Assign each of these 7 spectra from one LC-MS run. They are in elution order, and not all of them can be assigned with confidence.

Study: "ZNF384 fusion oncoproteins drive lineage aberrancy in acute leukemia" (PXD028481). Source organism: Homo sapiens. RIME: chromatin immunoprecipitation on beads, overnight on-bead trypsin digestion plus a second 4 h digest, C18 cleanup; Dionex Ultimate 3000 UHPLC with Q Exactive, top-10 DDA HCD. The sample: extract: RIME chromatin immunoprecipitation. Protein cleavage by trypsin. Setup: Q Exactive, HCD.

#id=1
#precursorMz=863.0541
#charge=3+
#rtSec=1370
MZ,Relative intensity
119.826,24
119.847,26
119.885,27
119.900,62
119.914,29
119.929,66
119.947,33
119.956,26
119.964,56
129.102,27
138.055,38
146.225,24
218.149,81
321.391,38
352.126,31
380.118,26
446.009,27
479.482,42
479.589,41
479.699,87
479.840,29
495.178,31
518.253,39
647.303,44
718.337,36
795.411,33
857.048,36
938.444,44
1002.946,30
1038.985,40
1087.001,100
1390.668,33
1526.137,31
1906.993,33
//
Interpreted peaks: 218.149 is y2, 518.253 is y6, 647.303 is y7, 718.337 is y8, 938.444 is y19++, 1002.946 is y20++, 1087.001 is y22++, 129.102 is y1-H2O, 495.178 is b5-NH3, 857.048 is p-H2O+++
Candidate: EGNNPAEN(deam)GDAKTDQAQKAEGAGDAK (confidence 0.80)

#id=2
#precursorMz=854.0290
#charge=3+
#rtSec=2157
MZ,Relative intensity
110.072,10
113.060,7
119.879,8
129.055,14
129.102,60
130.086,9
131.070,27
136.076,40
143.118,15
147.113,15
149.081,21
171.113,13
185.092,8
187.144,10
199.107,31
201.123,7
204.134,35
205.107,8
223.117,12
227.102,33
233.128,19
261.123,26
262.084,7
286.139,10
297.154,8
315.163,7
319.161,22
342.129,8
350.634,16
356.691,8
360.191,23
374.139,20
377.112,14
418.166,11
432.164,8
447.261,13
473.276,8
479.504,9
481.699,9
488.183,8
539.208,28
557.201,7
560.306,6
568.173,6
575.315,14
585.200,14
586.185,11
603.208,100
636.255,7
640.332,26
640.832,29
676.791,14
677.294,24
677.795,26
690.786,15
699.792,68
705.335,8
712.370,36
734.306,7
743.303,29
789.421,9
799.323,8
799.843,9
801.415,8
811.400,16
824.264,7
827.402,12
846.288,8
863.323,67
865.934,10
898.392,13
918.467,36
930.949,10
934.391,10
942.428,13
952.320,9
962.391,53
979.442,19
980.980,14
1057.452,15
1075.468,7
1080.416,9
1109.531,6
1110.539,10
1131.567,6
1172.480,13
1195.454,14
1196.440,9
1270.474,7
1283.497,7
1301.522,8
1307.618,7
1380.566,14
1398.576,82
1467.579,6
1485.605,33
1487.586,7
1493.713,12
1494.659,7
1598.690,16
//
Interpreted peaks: 147.113 is y1, 204.134 is y2, 319.161 is y3, 447.261 is y4, 575.315 is y5, 712.370 is y6, 356.691 is y6++, 827.402 is y7, 942.428 is y8, 1057.452 is y9, 1172.480 is y10, 1301.522 is y11, 1398.576 is y12, 699.792 is y12++, 1485.605 is y13, 743.303 is y13++, 1598.690 is y14, 799.843 is y14++, 979.442 is y17++, 227.102 is b2, 374.139 is b3, 488.183 is b4, 603.208 is b5, 863.323 is b7, 962.391 is b8, 1075.468 is b9, 129.102 is y1-H2O, 130.086 is y1-NH3, 1380.566 is y12-H2O, 690.786 is y12-H2O++, 734.306 is y13-H2O++, 539.208 is b5-CH4SO, 585.200 is b5-H2O, 586.185 is b5-NH3, 799.323 is b7-CH4SO, 898.392 is b8-CH4SO, 199.107 is a2, 934.391 is a8, 185.092 is int SP, 201.123 is int LS, 233.128 is int PY-CO, 261.123 is int PY, 262.084 is int M(ox)N, 342.129 is int PED, 360.191 is int PYV, 377.112 is int M(ox)ND, 473.276 is int PYVL, 560.306 is int PYVLS, 110.072 is imm(H), 136.076 is imm(Y)
Candidate: PEM(ox)NDPYVLSPEDDDDHQKDGK (confidence 0.99)

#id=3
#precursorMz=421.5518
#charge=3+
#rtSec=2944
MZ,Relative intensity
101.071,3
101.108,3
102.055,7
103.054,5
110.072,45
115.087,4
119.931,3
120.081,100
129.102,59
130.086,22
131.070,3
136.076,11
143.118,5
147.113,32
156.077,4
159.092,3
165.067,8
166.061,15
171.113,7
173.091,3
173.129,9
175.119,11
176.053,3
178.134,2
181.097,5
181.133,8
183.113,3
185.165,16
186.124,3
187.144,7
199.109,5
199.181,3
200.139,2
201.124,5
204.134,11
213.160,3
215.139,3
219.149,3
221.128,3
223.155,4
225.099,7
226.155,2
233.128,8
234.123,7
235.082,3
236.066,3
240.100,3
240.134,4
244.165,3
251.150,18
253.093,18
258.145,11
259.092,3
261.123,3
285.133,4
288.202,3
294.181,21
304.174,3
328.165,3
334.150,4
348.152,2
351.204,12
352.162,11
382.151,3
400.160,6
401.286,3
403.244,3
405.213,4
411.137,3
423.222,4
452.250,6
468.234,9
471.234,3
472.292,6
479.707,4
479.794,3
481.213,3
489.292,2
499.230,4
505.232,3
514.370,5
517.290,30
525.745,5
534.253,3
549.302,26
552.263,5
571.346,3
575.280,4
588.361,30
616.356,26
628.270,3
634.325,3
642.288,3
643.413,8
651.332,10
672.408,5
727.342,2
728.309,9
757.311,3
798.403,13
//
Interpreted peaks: 147.113 is y1, 294.181 is y2, 423.222 is y3, 552.263 is y4, 651.332 is y5, 798.403 is y6, 468.234 is y7++, 525.745 is y8++, 575.280 is y9++, 213.160 is b2, 233.128 is b4++, 129.102 is y1-H2O, 130.086 is y1-NH3, 405.213 is y3-H2O, 534.253 is y4-H2O, 185.165 is a2, 352.162 is int VN(deam)H, 400.160 is int N(deam)HF, 499.230 is int VN(deam)HF, 505.232 is int FVEE, 101.108 is imm(K), 102.055 is imm(E), 110.072 is imm(H), 120.081 is imm(F)
Candidate: LVN(deam)HFVEEFK (confidence 0.99)

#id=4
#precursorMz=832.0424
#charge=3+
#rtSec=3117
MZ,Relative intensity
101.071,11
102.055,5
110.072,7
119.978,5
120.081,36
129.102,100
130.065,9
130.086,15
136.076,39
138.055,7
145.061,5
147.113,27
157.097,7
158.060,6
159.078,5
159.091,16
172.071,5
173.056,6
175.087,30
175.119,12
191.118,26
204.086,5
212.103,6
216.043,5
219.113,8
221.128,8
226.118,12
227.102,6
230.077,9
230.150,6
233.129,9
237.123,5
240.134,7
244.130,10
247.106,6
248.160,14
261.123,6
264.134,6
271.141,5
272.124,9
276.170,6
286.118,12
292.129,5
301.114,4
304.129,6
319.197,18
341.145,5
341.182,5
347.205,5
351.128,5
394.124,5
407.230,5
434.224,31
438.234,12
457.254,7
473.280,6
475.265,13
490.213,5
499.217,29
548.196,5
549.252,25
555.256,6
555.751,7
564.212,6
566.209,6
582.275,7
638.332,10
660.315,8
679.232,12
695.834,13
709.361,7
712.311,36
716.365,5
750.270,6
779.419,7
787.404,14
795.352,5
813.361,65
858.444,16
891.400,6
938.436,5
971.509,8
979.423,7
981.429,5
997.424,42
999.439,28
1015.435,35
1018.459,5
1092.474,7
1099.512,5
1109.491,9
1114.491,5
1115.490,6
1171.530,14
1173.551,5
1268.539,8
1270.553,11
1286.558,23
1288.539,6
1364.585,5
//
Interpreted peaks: 147.113 is y1, 248.160 is y2, 319.197 is y3, 434.224 is y4, 549.252 is y5, 712.311 is y6, 813.361 is y7, 1015.435 is y8, 1114.491 is y9, 1171.530 is y10, 1286.558 is y11, 219.113 is b2, 347.205 is b3, 475.265 is b4, 638.332 is b5, 709.361 is b6, 938.436 is b8, 1109.491 is b10, 555.256 is b10++, 129.102 is y1-H2O, 130.086 is y1-NH3, 230.150 is y2-H2O, 795.352 is y7-H2O, 997.424 is y8-H2O, 499.217 is y8-H2O++, 1268.539 is y11-H2O, 457.254 is b4-H2O, 1092.474 is b10-NH3, 1115.490 is b20-NH3++, 191.118 is a2, 145.061 is int DG-CO, 157.097 is int GV, 172.071 is int NG, 173.056 is int DG, 230.077 is int ND, 264.134 is int QY-CO, 271.141 is int NGV, 272.124 is int GVD, 276.170 is int FK, 286.118 is int W(ox)T-H2O, 292.129 is int QY, 301.114 is int AND, 304.129 is int W(ox)T, 394.124 is int YDD, 101.071 is imm(Q), 120.081 is imm(F), 136.076 is imm(Y), 159.091 is imm(W)
Candidate: AFKQYANDNGVDGVW(ox)TYDDATK (confidence 0.70)

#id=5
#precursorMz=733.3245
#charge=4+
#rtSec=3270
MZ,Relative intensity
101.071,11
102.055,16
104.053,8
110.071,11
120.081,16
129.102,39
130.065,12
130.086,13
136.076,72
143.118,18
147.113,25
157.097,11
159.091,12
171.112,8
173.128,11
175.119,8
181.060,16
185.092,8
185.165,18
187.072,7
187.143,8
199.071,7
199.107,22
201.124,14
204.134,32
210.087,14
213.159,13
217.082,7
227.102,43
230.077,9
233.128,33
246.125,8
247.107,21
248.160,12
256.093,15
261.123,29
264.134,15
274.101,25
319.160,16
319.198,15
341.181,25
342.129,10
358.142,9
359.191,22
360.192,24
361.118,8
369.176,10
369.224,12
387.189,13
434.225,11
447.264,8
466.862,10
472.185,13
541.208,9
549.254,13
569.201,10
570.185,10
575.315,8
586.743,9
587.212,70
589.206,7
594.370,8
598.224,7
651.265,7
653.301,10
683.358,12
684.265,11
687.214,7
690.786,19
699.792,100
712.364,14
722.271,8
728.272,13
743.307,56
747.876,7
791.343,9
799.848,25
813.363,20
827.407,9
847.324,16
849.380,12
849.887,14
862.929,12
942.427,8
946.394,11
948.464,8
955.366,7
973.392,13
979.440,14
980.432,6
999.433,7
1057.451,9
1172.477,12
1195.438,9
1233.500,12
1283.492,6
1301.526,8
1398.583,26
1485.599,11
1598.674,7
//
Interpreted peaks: 147.113 is y1, 204.134 is y2, 319.160 is y3, 575.315 is y5, 712.364 is y6, 827.407 is y7, 942.427 is y8, 1057.451 is y9, 1172.477 is y10, 586.743 is y10++, 1301.526 is y11, 651.265 is y11++, 1398.583 is y12, 699.792 is y12++, 466.862 is y12+++, 1485.599 is y13, 743.307 is y13++, 1598.674 is y14, 799.848 is y14++, 849.380 is y15++, 979.440 is y17++, 653.301 is y17+++, 217.082 is b2, 274.101 is b3, 387.189 is b4, 973.392 is b9, 1233.500 is b11, 129.102 is y1-H2O, 130.086 is y1-NH3, 690.786 is y12-H2O++, 791.343 is y14-NH3++, 199.071 is b2-H2O, 256.093 is b3-H2O, 369.176 is b4-H2O, 102.055 is a1, 359.191 is a4, 143.118 is int GL-CO, 157.097 is int SP-CO, 171.112 is int GL, 173.128 is int LS-CO, 185.092 is int SP, 185.165 is int VL-CO, 199.107 is int PE-CO, 201.124 is int LS, 213.159 is int VL, 227.102 is int PE, 230.077 is int ND, 233.128 is int PY-CO, 261.123 is int PY, 342.129 is int PED, 358.142 is int PEM, 360.192 is int PYV, 361.118 is int MND, 472.185 is int PEMN, 587.212 is int PEMND, 684.265 is int PEMNDP, 687.214 is int PEDDDD, 101.071 is imm(Q), 104.053 is imm(M), 110.071 is imm(H), 136.076 is imm(Y), 849.887 is y15++ isotope
Candidate: ESGLPEMNDPYVLSPEDDDDHQKDGK (confidence 0.99)

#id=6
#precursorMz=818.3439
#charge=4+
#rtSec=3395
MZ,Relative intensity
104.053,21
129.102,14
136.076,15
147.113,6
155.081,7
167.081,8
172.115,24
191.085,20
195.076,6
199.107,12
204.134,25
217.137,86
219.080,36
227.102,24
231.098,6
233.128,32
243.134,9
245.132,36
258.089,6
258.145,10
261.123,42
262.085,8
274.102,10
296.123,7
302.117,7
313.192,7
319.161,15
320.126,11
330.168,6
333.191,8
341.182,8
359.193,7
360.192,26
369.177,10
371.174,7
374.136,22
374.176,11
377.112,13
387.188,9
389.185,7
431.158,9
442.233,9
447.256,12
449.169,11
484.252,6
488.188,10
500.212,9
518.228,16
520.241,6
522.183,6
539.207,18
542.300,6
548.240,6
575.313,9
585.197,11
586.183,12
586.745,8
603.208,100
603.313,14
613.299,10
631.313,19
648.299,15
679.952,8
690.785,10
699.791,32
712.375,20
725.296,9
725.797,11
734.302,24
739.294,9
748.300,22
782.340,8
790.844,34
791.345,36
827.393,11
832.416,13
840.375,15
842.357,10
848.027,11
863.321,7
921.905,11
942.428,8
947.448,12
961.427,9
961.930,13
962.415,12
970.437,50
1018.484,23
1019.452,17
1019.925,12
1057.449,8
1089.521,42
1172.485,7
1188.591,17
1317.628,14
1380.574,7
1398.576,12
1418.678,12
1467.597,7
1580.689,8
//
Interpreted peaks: 147.113 is y1, 204.134 is y2, 319.161 is y3, 447.256 is y4, 575.313 is y5, 712.375 is y6, 827.393 is y7, 942.428 is y8, 1057.449 is y9, 1172.485 is y10, 586.745 is y10++, 1398.576 is y12, 699.791 is y12++, 679.952 is y17+++, 245.132 is b2, 374.176 is b3, 518.228 is b5, 631.313 is b6, 129.102 is y1-H2O, 1380.574 is y12-H2O, 690.785 is y12-H2O++, 1467.597 is y13-H3PO4, 734.302 is y13-H3PO4++, 1580.689 is y14-H3PO4, 790.844 is y14-H3PO4++, 840.375 is y15-H3PO4++, 921.905 is y16-H3PO4++, 970.437 is y17-H3PO4++, 613.299 is b6-H2O, 217.137 is a2, 603.313 is a6, 258.145 is int SGL, 274.102 is int ESG, 330.168 is int LES, 360.192 is int PYV, 374.136 is int PEM(ox), 377.112 is int M(ox)ND, 387.188 is int LESG, 603.208 is int PEM(ox)ND, 104.053 is imm(M), 136.076 is imm(Y), 791.345 is y14-H3PO4++ isotope
Candidate: MLESGLPEM(ox)NDPYVLS(ph)PEDDDDHQKDGK (confidence 0.95)

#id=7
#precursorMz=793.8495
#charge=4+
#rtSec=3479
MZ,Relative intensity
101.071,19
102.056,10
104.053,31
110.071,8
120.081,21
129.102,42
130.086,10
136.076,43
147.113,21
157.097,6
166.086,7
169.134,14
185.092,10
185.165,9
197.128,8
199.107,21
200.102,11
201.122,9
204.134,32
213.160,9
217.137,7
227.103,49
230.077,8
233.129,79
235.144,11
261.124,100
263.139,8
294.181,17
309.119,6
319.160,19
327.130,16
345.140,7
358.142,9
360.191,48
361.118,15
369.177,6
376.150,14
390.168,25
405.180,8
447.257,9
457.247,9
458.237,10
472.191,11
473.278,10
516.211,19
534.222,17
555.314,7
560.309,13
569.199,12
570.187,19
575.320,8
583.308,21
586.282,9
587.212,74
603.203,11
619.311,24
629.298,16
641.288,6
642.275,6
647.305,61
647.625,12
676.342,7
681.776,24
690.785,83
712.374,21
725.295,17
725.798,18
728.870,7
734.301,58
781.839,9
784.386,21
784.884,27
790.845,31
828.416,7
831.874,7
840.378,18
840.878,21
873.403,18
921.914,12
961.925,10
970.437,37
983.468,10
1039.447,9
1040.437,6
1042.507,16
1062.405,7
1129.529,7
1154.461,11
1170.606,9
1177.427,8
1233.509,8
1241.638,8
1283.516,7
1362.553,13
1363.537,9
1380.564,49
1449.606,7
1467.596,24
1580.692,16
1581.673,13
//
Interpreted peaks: 147.113 is y1, 204.134 is y2, 319.160 is y3, 447.257 is y4, 575.320 is y5, 712.374 is y6, 1039.447 is y9, 1154.461 is y10, 1283.516 is y11, 1380.564 is y12, 690.785 is y12++, 1467.596 is y13, 734.301 is y13++, 1580.692 is y14, 790.845 is y14++, 840.378 is y15++, 921.914 is y16++, 970.437 is y17++, 261.124 is b2, 390.168 is b3, 534.222 is b5, 647.305 is b6, 873.403 is b8, 1233.509 is b11, 129.102 is y1-H2O, 130.086 is y1-NH3, 1362.553 is y12-H2O, 1363.537 is y12-NH3, 681.776 is y12-H2O++, 725.295 is y13-H2O++, 781.839 is y14-H2O++, 831.874 is y15-NH3++, 961.925 is y17-NH3++, 197.128 is b2-CH4SO, 516.211 is b5-H2O, 583.308 is b6-CH4SO, 629.298 is b6-H2O, 233.129 is a2, 619.311 is a6, 157.097 is int SP-CO, 185.092 is int SP, 185.165 is int VL-CO, 199.107 is int PE-CO, 201.122 is int LS, 213.160 is int VL, 227.103 is int PE, 230.077 is int ND, 235.144 is int YV-CO, 263.139 is int YV, 327.130 is int NDP, 358.142 is int PEM, 360.191 is int PYV, 361.118 is int MND, 376.150 is int DPY, 473.278 is int PYVL, 560.309 is int PYVLS, 587.212 is int PEMND, 101.071 is imm(Q), 102.056 is imm(E), 104.053 is imm(M), 110.071 is imm(H), 136.076 is imm(Y), 725.798 is y13-H2O++ isotope, 840.878 is y15++ isotope
Candidate: M(ox)LESGLPEMNDPYVLSPEDDD(-h2o)DHQKDGK (confidence 0.25) or M(ox)LESGLPEMNDPYVLSPEDD(-h2o)DDHQKDGK (confidence 0.25) or M(ox)LESGLPEMNDPYVLSPEDDDD(-h2o)HQKDGK (confidence 0.25) or M(ox)LESGLPEMNDPYVLSPED(-h2o)DDDHQKDGK (confidence 0.05)